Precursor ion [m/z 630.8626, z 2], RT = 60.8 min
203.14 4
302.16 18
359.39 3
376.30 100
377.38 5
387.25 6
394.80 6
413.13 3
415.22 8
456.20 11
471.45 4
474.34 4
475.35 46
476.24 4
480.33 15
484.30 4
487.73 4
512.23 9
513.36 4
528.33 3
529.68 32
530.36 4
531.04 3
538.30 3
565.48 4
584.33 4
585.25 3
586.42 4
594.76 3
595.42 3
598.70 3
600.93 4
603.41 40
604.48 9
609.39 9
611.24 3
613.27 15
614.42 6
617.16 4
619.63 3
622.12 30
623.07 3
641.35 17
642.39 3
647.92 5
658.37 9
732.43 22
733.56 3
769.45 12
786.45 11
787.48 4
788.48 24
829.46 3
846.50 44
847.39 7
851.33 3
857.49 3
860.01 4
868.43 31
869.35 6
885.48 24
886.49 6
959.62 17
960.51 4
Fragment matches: 376.30 -> y1, 475.35 -> y2, 603.41 -> y3, 732.43 -> y4, 846.50 -> y5, 959.62 -> y6, 480.33 -> y6(2+), 529.68 -> y7(2+), 203.14 -> b2, 302.16 -> b3, 415.22 -> b4, 658.37 -> b6, 786.45 -> b7, 885.48 -> b8, 586.42 -> y3-NH3, 829.46 -> y5-NH3, 512.23 -> b5-NH3, 641.35 -> b6-NH3, 769.45 -> b7-NH3, 868.43 -> b8-NH3, 387.25 -> a4, 857.49 -> a8, 622.12 -> precursor-H2O(2+), 377.38 -> y1 M+1, 476.24 -> y2 M+1, 513.36 -> b5-NH3 M+1, 604.48 -> y3 M+1, 642.39 -> b6-NH3 M+1, 733.56 -> y4 M+1, 787.48 -> b7 M+1, 847.39 -> y5 M+1, 869.35 -> b8-NH3 M+1, 886.49 -> b8 M+1, 960.51 -> y6 M+1
Peptide: MAVLNEQVK[TMT6plex] (confident)
PTMs: a TMT 6/10/11-plex tag on K9; Calculated monoisotopic mass: 1259.7110 Da; Intensity explained: 79%; Cleavages seen: 7 of 8; Protein match: Nuclear autoantigenic sperm protein (NASP, P49321); Location: 618-626; Neutral mass: 1259.711 Da; Order taken from the database: M1-A2

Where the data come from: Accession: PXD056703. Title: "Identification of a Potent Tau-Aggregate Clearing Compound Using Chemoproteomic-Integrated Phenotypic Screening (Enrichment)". The sample was prepared from Homo sapiens. Conditions of this sample: strain: SH-SY5Y; material: cell lysate; extract: streptavidin enrichment of probe-labelled proteins. Digestion of the proteins employed trypsin. MS2 spectra: CID, acquired on Orbitrap Fusion Lumos. MS2 resolution: low (0.5 m/z tolerance).